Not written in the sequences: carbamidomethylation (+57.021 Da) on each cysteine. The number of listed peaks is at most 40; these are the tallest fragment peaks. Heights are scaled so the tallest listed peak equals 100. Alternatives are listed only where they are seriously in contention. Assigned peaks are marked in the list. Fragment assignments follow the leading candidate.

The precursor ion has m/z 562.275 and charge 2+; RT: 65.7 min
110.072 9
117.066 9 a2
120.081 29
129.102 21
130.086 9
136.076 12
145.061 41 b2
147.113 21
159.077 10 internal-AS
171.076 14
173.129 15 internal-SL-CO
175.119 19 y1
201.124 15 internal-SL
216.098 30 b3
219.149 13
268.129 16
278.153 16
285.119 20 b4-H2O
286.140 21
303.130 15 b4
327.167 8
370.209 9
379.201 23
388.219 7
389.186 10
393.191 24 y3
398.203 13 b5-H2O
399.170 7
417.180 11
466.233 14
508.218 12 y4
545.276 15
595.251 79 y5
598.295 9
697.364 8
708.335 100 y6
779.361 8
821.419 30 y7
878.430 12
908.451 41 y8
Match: SGASLLSN[+0.9840]MSR
Estimated confidence: confident
Alternative assignments: none in contention
Formula: C44H78N14O18S
Matched intensity: 60%
Taxon: Homo sapiens
Order not shown by the fragments: S1-G2, M9-S10

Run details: Organism(s): Homo sapiens. The sample: material: saliva; clinical group: healthy; fraction: 3. Digestion protease: trypsin. Precursors were fragmented using HCD.